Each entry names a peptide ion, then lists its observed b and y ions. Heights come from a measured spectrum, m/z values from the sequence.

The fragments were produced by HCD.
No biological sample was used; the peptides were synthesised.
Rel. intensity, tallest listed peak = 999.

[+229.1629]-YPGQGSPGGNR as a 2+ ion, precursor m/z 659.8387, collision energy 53
mz=175.119 | int=899 | id=y(1)+
mz=289.162 | int=80 | id=y(2)+
mz=346.183 | int=80 | id=y(3)+
mz=393.234 | int=999 | id=b(1)+
mz=403.205 | int=100 | id=y(4)+
mz=490.286 | int=40 | id=b(2)+
mz=500.258 | int=509 | id=y(5)+
mz=547.308 | int=260 | id=b(3)+
mz=587.290 | int=60 | id=y(6)+
mz=644.311 | int=140 | id=y(7)+
mz=675.366 | int=140 | id=b(4)+
mz=732.388 | int=70 | id=b(5)+
mz=772.370 | int=30 | id=y(8)+
mz=819.420 | int=40 | id=b(6)+
mz=829.391 | int=130 | id=y(9)+
mz=926.444 | int=140 | id=y(10)+

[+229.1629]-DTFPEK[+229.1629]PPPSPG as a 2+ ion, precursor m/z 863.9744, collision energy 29
mz=173.092 | int=180 | id=y(2)+
mz=260.124 | int=20 | id=y(3)+
mz=345.197 | int=360 | id=b(1)+
mz=357.177 | int=70 | id=y(4)+
mz=446.245 | int=170 | id=b(2)+
mz=454.230 | int=460 | id=y(5)+
mz=551.282 | int=999 | id=y(6)+
mz=567.821 | int=20 | id=y(9)++
mz=588.837 | int=569 | id=b(6)++
mz=593.313 | int=320 | id=b(3)+
mz=637.363 | int=450 | id=b(7)++
mz=685.890 | int=80 | id=b(8)++
mz=690.366 | int=20 | id=b(4)+
mz=734.416 | int=30 | id=b(9)++
mz=777.932 | int=569 | id=b(10)++
mz=819.409 | int=150 | id=b(5)+
mz=826.458 | int=10 | id=b(11)++
mz=908.540 | int=80 | id=y(7)+
mz=1134.636 | int=90 | id=y(9)+
mz=1176.667 | int=360 | id=b(6)+
mz=1273.719 | int=30 | id=b(7)+
mz=1281.704 | int=10 | id=y(10)+
mz=1382.752 | int=10 | id=y(11)+

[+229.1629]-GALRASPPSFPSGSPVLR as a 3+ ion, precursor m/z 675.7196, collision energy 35
mz=120.081 | int=260 | id=imm. F
mz=175.119 | int=699 | id=y(1)+
mz=242.666 | int=10 | id=y(4)++
mz=287.192 | int=60 | id=b(1)+
mz=288.203 | int=60 | id=y(2)+
mz=314.211 | int=240 | id=b(4)++
mz=349.729 | int=50 | id=b(5)++
mz=358.229 | int=150 | id=b(2)+
mz=387.271 | int=10 | id=y(3)+
mz=393.245 | int=200 | id=b(6)++
mz=406.735 | int=130 | id=y(8)++
mz=441.772 | int=70 | id=b(7)++
mz=471.313 | int=170 | id=b(3)+
mz=480.269 | int=20 | id=y(9)++
mz=484.324 | int=160 | id=y(4)+
mz=490.298 | int=100 | id=b(8)++
mz=533.814 | int=270 | id=b(9)++
mz=571.356 | int=40 | id=y(5)+
mz=607.348 | int=390 | id=b(10)++
mz=620.838 | int=150 | id=y(12)++
mz=627.414 | int=30 | id=b(4)+
mz=628.378 | int=220 | id=y(6)+
mz=655.875 | int=40 | id=b(11)++
mz=699.391 | int=80 | id=b(12)++
mz=715.410 | int=390 | id=y(7)+
mz=727.901 | int=160 | id=b(13)++
mz=771.417 | int=340 | id=b(14)++
mz=785.483 | int=80 | id=b(6)+
mz=812.462 | int=999 | id=y(8)+
mz=819.944 | int=20 | id=b(15)++
mz=869.478 | int=100 | id=b(16)++
mz=869.984 | int=190 | id=y(17)++
mz=926.020 | int=100 | id=b(17)++
mz=959.531 | int=140 | id=y(9)+
mz=1046.563 | int=160 | id=y(10)+
mz=1066.621 | int=110 | id=b(9)+
mz=1143.616 | int=270 | id=y(11)+
mz=1213.689 | int=110 | id=b(10)+
mz=1240.668 | int=250 | id=y(12)+
mz=1327.700 | int=80 | id=y(13)+
mz=1398.738 | int=60 | id=y(14)+

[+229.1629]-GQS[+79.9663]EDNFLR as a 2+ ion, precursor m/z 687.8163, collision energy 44
mz=175.119 | int=999 | id=y(1)+
mz=287.192 | int=300 | id=b(1)+
mz=288.203 | int=140 | id=y(2)+
mz=415.250 | int=260 | id=b(2)+
mz=435.271 | int=110 | id=y(3)+
mz=549.314 | int=699 | id=y(4)+
mz=664.341 | int=100 | id=y(5)+
mz=793.384 | int=40 | id=y(6)+
mz=940.361 | int=20 | id=b(6)+